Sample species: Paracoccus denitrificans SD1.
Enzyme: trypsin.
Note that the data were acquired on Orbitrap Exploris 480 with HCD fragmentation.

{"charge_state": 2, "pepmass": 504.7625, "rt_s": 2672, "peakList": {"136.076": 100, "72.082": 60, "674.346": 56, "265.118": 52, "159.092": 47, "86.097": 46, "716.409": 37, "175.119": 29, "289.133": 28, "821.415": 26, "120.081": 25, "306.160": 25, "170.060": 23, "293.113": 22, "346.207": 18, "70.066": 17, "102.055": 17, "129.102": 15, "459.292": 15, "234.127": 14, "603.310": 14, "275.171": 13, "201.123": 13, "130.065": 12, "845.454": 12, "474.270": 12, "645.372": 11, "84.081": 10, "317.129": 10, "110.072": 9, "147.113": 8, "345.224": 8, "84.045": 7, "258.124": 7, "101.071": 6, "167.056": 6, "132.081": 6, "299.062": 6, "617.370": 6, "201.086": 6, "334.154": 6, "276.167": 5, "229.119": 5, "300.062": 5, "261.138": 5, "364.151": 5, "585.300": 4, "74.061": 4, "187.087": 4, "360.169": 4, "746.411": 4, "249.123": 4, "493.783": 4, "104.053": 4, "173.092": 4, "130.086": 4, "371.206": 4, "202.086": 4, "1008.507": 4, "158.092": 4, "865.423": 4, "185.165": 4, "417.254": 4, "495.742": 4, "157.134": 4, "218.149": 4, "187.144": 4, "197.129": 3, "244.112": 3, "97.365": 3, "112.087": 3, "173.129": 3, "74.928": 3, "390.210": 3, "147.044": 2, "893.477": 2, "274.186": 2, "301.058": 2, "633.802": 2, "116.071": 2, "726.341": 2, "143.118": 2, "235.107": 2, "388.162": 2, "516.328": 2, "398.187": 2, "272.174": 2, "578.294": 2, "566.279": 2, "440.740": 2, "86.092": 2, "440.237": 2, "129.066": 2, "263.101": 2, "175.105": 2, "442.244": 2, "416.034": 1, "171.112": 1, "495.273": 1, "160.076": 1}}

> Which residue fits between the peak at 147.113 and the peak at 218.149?
The separation is 71.036, consistent with alanine (A) at residue mass 71.037.

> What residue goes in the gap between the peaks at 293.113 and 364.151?
The residue mass of alanine (A) is 71.037, which matches the gap of 71.038.

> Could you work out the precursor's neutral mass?
Evaluating 2 × (m/z − 1.00728) gives 1007.510 Da.

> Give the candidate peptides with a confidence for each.
YEAWLAGAK
How sure: 99%

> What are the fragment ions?
84.045 = immonium E-H2O, 84.081 = immonium K-NH3, 86.097 = immonium L/I, 102.055 = immonium E, 129.102 = y1-H2O, 130.086 = y1-NH3, 136.076 = immonium Y, 147.113 = y1, 159.092 = immonium W, 201.123 = y2-NH3, 218.149 = y2, 265.118 = a2, 275.171 = y3, 293.113 = b2, 346.207 = y4, 364.151 = b3, 371.206 = int(AWL), 442.244 = int(AWLA), 459.292 = y5, 645.372 = y6, 716.409 = y7, 845.454 = y8
Probable co-eluting peptide: VEEFDFETVNKR, 3+, precursor 504.92. Ions: 175.119 = y1, 229.119 = b2, 417.254 = y3, 516.328 = y4, 617.370 = y5, 746.411 = y6, 893.477 = y7, 1008.507 = y8